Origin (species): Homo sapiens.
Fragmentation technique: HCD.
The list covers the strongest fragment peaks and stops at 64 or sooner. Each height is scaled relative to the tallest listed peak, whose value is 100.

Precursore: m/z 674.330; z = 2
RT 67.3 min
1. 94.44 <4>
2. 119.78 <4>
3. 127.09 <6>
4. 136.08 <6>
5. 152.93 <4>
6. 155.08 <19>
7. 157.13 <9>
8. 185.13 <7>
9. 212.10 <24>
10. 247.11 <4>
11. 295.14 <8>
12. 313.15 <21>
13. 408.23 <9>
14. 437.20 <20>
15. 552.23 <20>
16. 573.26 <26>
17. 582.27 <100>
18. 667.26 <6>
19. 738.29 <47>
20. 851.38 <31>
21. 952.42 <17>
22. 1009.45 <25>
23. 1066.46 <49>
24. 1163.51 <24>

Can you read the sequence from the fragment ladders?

The precursor at m/z 674.330 with charge 2+ has a neutral mass of 1346.645 Da.

Beginning at water plus a proton (19.018), read the y ions from the C-terminus:
y(n) 437.20: +418.18 = a stretch that the mass alone does not identify
y(n) 552.23: +115.03 = D
y(n) 667.26: +115.03 = D
y(n) 738.29: +71.03 = A
y(n) 851.38: +113.09 = L/I
y(n) 952.42: +101.04 = T
y(n) 1009.45: +57.03 = G
y(n) 1066.46: +57.01 = G
y(n) 1163.51: +97.05 = P
From the last y ion up to MH+: 184.14 = a stretch that the mass alone does not identify

Together the steps give <gap 184.14>PGGTLADD<gap 418.18>, with each open stretch written as its mass. L is written for L/I.

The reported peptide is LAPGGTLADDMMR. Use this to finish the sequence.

184.14: LA, 184.121 by calculation
418.18: MMR, 418.182 by calculation
Its calculated mass is 1346.632 Da, and the precursor gives 1346.645.

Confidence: 99%
Fragment assignments: PG-CO internal (127.09), PG internal (155.08), a2 (157.13), b2 (185.13), PGG internal (212.10), PGGT internal (313.15), y3 (437.20), y4 (552.23), y11-H2O²⁺ (573.26), y11²⁺ (582.27), y5 (667.26), y6 (738.29), y7 (851.38), y8 (952.42), y9 (1009.45), y10 (1066.46), y11 (1163.51)